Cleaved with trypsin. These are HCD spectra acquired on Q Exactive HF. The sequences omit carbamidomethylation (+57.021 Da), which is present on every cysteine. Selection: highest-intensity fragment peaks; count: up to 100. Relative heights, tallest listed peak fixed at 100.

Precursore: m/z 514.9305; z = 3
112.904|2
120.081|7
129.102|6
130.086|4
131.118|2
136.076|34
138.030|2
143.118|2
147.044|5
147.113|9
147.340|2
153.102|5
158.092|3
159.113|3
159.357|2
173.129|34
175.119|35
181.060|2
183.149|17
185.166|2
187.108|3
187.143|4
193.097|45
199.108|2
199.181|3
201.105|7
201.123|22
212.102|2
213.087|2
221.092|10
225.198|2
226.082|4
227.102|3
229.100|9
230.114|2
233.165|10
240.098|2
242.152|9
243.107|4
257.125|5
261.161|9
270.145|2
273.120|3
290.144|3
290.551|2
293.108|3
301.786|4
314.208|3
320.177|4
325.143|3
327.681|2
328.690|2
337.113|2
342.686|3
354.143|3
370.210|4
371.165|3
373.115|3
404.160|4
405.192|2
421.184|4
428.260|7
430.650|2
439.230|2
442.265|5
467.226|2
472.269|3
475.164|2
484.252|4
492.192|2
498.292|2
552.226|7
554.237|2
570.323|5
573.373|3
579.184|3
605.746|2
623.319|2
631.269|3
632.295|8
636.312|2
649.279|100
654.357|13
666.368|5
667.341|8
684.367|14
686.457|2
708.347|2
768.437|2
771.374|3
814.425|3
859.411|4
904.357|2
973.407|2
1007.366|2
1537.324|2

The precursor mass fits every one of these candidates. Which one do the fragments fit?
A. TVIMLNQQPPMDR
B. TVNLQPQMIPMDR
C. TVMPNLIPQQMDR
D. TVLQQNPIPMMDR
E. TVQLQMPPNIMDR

TVLQQNPIPMMDR, candidate D.

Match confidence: high, 99%
Assigned peaks:
ion	m/z
y5	649.279
y1	175.119
a2	173.129
b2	201.123
b6	684.367
internal PM	229.100
internal LQ	242.152
b6-NH3	667.341
y4	552.226
internal PM-CO	201.105
internal QQ	257.125
b5	570.323
b4	442.265
internal LQQN	484.252
y7	859.411
y3	421.184
internal LQQ	370.210
internal QN	243.107
y3-NH3	404.160
y1-NH3	158.092
y5++	325.143
y5-H2O	631.269
b3	314.208
y2-NH3	273.120
internal QQN	371.165
y2	290.144
internal PMMD	475.164
internal NP	212.102